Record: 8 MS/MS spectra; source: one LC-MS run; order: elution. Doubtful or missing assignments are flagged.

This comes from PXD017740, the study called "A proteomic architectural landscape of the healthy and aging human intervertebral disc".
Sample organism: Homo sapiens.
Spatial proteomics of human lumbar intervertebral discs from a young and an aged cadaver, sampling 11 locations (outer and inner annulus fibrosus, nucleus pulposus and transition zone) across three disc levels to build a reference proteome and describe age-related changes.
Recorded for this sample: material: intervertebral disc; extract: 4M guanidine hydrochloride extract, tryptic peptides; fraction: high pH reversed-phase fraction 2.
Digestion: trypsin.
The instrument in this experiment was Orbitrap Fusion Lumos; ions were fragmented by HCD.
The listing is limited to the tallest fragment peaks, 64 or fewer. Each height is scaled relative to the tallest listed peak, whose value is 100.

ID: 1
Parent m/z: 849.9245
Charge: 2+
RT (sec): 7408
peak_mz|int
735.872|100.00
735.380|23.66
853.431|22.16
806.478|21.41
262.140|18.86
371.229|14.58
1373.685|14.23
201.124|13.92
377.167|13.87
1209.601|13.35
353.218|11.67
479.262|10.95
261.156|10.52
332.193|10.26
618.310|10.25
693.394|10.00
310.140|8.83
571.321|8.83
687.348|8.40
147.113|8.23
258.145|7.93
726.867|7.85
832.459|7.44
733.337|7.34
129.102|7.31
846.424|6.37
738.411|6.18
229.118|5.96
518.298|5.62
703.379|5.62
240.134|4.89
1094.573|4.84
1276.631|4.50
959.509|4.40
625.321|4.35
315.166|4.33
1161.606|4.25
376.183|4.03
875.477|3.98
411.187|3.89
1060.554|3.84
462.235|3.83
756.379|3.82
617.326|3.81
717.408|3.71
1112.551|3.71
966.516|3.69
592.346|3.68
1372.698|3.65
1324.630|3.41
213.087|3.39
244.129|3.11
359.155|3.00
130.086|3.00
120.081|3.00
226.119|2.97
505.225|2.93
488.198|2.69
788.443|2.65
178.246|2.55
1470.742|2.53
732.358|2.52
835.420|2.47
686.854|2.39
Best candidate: DLPPDTTLLDLQN(deam)N(deam)K
Chance of being right: 85%
Also possible: DLPPDTTLLDLQ(deam)N(deam)NK - 5%
Same sequence; the site is what is uncertain.
Calculated monoisotopic mass: 1697.8360 Da
Precursor error: -0.9 ppm
Intensity explained: 56%
Order not fixed by the main ion series: D1-L2
Interpreted peaks under the best match: 147.113 (y1), 262.140 (y2), 377.167 (y3), 505.225 (y4), 618.310 (y5), 733.337 (y6), 846.424 (y7), 959.509 (y8), 1060.554 (y9), 1161.606 (y10), 1276.631 (y11), 1373.685 (y12), 687.348 (y12++), 1470.742 (y13), 735.872 (y13++), 229.118 (b2), 853.431 (b8), 966.516 (b9), 129.102 (y1-H2O), 130.086 (y1-NH3), 244.129 (y2-H2O), 359.155 (y3-H2O), 488.198 (y4-NH3), 726.867 (y13-H2O++), 835.420 (b8-H2O), 201.124 (a2), 213.087 (PD internal), 310.140 (PPD internal), 411.187 (PPDT internal), 625.321 (PPDTTL internal)

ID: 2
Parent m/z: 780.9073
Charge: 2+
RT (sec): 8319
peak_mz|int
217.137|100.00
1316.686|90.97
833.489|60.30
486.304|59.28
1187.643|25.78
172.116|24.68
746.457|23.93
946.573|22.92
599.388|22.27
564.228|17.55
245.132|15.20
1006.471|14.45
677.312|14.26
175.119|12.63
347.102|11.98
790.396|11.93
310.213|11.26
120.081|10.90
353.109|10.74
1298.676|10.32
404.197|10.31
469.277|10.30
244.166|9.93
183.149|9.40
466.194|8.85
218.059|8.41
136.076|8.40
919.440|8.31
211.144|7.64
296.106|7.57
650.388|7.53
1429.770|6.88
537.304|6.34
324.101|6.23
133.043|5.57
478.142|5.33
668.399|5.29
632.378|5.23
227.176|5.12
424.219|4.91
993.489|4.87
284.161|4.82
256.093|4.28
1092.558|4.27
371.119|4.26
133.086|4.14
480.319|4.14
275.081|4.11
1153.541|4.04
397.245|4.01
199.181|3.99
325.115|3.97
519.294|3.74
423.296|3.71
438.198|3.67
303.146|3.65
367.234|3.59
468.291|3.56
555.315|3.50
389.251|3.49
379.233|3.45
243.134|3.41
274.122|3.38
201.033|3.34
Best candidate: MIEN(-nh3)GSLSFLPTLR
Chance of being right: 65%
Also possible: none
Interpreted peaks: 175.119 (y1), 389.251 (y3), 486.304 (y4), 599.388 (y5), 746.457 (y6), 833.489 (y7), 946.573 (y8), 1187.643 (y11), 1316.686 (y12), 1429.770 (y13), 245.132 (b2), 468.291 (y4-H2O), 469.277 (y4-NH3), 537.304 (y10-NH3++), 1298.676 (y12-H2O), 217.137 (a2), 183.149 (LP-CO internal), 211.144 (LP internal), 243.134 (IE internal), 371.119 (EN(-nh3)GS internal), 120.081 (imm F)

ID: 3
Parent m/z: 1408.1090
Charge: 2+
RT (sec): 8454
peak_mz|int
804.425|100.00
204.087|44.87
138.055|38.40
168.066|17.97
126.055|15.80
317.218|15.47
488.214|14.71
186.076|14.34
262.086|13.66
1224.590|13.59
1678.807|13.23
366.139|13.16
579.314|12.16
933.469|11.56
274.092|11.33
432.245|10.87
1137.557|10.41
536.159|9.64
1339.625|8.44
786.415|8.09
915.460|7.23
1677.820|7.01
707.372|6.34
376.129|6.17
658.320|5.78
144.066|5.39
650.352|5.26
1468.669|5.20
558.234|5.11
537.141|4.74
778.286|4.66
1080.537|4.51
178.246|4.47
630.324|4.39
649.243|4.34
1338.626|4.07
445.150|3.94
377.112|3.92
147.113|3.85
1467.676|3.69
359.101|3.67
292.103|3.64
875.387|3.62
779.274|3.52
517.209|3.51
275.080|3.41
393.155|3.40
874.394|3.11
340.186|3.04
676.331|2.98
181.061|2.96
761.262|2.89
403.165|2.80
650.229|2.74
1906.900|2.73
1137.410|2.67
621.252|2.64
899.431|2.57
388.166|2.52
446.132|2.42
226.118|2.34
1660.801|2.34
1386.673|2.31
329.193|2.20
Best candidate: NM(ox)NC(cam)IEMGGNPLEN(deam)SGFEPGAFDGLK
Chance of being right: 75%
Also possible: NM(ox)NC(cam)IEMGGNPLENSGFEPGAFDGLK selected as M+1 - 20%
A deamidated peptide is hard to tell from a heavier isotope of the unmodified one.
Interpreted peaks under the best match: 147.113 (y1), 317.218 (y3), 432.245 (y4), 579.314 (y5), 650.352 (y6), 707.372 (y7), 804.425 (y8), 933.469 (y9), 1080.537 (y10), 1137.557 (y11), 1224.590 (y12), 1339.625 (y13), 1468.669 (y14), 1678.807 (y16), 262.086 (b2), 376.129 (b3), 536.159 (b4), 649.243 (b5), 778.286 (b6), 1137.410 (b10), 786.415 (y8-H2O), 915.460 (y9-H2O), 1660.801 (y16-H2O), 359.101 (b3-NH3), 761.262 (b6-NH3), 621.252 (a5), 226.118 (PGA internal), 275.080 (NC(cam) internal), 340.186 (PLE internal), 388.166 (NC(cam)I internal), 403.165 (C(cam)IE internal), 488.214 (PGAFD internal), 517.209 (NC(cam)IE internal)

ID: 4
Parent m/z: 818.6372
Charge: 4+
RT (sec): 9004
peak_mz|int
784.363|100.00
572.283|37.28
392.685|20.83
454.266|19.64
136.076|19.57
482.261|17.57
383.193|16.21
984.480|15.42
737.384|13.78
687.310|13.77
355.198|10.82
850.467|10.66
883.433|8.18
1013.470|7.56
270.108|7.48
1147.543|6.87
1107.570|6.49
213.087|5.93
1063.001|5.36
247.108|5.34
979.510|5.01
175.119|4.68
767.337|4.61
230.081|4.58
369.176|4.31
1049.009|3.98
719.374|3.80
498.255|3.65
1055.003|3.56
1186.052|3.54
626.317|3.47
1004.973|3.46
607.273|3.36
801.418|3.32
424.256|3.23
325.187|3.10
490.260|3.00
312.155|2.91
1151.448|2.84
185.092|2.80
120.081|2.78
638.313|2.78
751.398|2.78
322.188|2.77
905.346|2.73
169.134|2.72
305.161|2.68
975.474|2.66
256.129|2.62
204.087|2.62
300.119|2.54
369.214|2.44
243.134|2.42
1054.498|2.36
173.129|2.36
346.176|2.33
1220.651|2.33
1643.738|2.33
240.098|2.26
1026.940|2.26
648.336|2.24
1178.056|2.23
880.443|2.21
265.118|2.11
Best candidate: VPDGLPSALEQLYM(ox)EHN(deam)NVYTVPDSYFR
Chance of being right: 50%
Also possible: VPDGLPSALEQLYM(ox)EHNN(deam)VYTVPDSYFR - 45%
Same sequence; the site is what is uncertain.
Interpreted peaks under the best match: 175.119 (y1), 322.188 (y2), 572.283 (y4), 687.310 (y5), 784.363 (y6), 392.685 (y6++), 883.433 (y7), 984.480 (y8), 1147.543 (y9), 312.155 (b3), 369.176 (b4), 482.261 (b5), 737.384 (b8), 850.467 (b9), 979.510 (b10), 1107.570 (b11), 1220.651 (b12), 1013.470 (b18++), 1063.001 (b19++), 305.161 (y2-NH3), 767.337 (y6-NH3), 648.336 (b7-H2O), 719.374 (b8-H2O), 1186.052 (b21-H2O++), 169.134 (a2), 454.266 (a5), 185.092 (PS internal), 213.087 (PD internal), 243.134 (LE internal), 247.108 (YT-H2O internal), 256.129 (PSA internal), 265.118 (YT internal), 270.108 (PDG internal), 300.119 (PDS internal), 355.198 (GLPS internal), 369.214 (LPSA internal), 383.193 (PDGL internal), 498.255 (PSALE internal), 626.317 (PSALEQ internal), 120.081 (imm F), 136.076 (imm Y)

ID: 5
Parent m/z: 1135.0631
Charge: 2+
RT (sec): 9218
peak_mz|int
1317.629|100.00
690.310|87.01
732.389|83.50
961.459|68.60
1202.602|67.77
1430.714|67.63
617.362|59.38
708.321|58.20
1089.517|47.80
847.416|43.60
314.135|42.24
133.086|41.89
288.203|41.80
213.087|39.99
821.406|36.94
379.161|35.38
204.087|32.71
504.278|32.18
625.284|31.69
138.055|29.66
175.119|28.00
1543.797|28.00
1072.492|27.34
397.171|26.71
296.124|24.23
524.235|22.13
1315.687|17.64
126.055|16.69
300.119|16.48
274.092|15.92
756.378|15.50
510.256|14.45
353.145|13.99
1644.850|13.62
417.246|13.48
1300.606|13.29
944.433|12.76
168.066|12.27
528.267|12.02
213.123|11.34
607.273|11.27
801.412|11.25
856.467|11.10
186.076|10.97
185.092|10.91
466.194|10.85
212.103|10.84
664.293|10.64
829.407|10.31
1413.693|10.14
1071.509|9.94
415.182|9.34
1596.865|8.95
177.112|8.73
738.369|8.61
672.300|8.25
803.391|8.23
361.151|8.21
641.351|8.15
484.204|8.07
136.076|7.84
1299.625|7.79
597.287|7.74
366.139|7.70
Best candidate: EISPDTTLLDLQNN(-nh3)DISELR
Chance of being right: 25%
Also possible: EISPDTTLLDLQN(-nh3)NDISELR - 10%
Same sequence; the site is what is uncertain.
Interpreted peaks under the best match: 175.119 (y1), 288.203 (y2), 417.246 (y3), 504.278 (y4), 617.362 (y5), 732.389 (y6), 829.407 (y7), 1071.509 (y9), 1299.625 (y11), 524.235 (b5-H2O), 625.284 (b6-H2O), 296.124 (PDT-H2O internal), 300.119 (SPD internal), 314.135 (PDT internal), 415.182 (PDTT internal), 528.267 (PDTTL internal), 641.351 (PDTTLL internal)

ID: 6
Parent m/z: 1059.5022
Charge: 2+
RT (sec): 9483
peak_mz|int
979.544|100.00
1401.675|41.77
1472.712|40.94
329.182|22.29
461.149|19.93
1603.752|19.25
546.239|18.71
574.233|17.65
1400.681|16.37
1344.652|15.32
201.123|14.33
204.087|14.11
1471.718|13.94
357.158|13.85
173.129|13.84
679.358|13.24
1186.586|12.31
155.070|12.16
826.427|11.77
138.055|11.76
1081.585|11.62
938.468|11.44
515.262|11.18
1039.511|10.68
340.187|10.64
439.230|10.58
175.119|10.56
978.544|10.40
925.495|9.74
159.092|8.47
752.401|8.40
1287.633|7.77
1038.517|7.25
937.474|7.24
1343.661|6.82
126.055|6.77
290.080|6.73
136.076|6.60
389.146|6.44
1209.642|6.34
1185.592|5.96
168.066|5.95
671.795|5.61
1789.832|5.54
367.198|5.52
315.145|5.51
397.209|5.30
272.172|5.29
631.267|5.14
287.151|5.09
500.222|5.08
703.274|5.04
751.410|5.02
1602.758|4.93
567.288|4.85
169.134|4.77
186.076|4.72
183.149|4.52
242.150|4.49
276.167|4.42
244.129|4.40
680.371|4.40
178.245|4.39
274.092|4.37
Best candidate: unknown

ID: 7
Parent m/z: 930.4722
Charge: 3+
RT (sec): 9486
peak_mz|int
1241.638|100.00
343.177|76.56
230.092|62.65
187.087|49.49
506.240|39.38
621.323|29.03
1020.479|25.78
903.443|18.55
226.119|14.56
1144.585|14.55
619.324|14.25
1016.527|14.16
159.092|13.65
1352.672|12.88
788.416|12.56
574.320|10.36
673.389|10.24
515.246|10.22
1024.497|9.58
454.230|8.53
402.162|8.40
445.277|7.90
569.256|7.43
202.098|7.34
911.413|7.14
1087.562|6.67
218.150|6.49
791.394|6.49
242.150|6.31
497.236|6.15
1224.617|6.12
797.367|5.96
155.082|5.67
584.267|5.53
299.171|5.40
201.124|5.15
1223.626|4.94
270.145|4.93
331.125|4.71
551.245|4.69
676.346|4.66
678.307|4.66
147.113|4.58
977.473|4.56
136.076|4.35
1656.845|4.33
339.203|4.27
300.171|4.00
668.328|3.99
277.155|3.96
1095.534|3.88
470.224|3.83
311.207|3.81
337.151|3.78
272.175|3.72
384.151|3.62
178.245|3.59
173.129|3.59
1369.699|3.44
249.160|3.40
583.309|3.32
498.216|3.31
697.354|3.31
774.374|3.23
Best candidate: (carb)-WLYLSENALSSLQPGALDDVENLAK
Chance of being right: 90%
Also possible: none
Calculated monoisotopic mass: 2788.3919 Da
Precursor error: +1.0 ppm
Intensity explained: 78%
Order not fixed by the main ion series: S5-A8, S10-L12, N22-L23
Interpreted peaks: 147.113 (y1), 218.150 (y2), 445.277 (y4), 574.320 (y5), 673.389 (y6), 788.416 (y7), 903.443 (y8), 1016.527 (y9), 1087.562 (y10), 1144.585 (y11), 1241.638 (y12), 621.323 (y12++), 1369.699 (y13), 1656.845 (y16), 230.092 (b1), 343.177 (b2), 506.240 (b3), 619.324 (b4), 1020.479 (b8), 201.124 (y2-NH3), 1223.626 (y12-H2O), 1224.617 (y12-NH3), 1352.672 (y13-NH3), 676.346 (y13-H2O++), 202.098 (a1), 155.082 (PG internal), 226.119 (QP internal), 242.150 (LQ internal), 249.160 (LY-CO internal), 277.155 (LY internal), 299.171 (NAL internal), 331.125 (SEN internal), 339.203 (LQP internal), 402.162 (SENA internal), 454.230 (PGALD internal), 569.256 (PGALDD internal), 136.076 (imm Y), 159.092 (imm W)

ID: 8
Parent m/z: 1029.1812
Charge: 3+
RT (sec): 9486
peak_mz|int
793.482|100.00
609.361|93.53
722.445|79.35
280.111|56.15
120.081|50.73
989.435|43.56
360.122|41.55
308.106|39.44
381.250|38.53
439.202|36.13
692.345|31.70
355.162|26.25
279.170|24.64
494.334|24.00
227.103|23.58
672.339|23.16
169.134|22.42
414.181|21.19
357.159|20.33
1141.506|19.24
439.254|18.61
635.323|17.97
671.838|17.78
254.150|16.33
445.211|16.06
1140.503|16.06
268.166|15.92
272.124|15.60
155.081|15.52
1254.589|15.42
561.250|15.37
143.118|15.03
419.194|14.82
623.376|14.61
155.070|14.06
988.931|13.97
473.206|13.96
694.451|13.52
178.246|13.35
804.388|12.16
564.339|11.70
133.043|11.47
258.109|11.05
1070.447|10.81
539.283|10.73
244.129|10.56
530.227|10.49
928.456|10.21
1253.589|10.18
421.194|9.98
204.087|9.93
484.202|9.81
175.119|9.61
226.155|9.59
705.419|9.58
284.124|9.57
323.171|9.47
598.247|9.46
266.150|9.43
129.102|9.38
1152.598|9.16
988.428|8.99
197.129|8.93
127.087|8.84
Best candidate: (cam)-LPIIDIAPM(ox)DIGGPEQEFGVDIGPVC(cam)FL
Chance of being right: 30%
Also possible: (cam)-LPIIDIAP(ox)MDIGGPEQEFGVDIGPVC(cam)FL - 5%
Same sequence; the site is what is uncertain.
Interpreted peaks under the best match: 279.170 (y2), 439.202 (y3), 635.323 (y5), 692.345 (y6), 268.166 (b2), 381.250 (b3), 494.334 (b4), 609.361 (b5), 722.445 (b6), 793.482 (b7), 1152.598 (b10), 421.194 (y3-H2O), 143.118 (a1), 694.451 (a6), 254.150 (GPV internal), 272.124 (GVD internal), 284.124 (GPE internal), 355.162 (PEQ internal), 357.159 (PVC(cam) internal), 360.122 (PM(ox)D internal), 414.181 (GPVC(cam) internal), 419.194 (FGVD internal), 439.254 (PIID internal), 473.206 (PM(ox)DI internal), 484.202 (PEQE internal), 530.227 (PM(ox)DIG internal), 623.376 (PIIDIA internal), 120.081 (imm F), 133.043 (imm C(cam))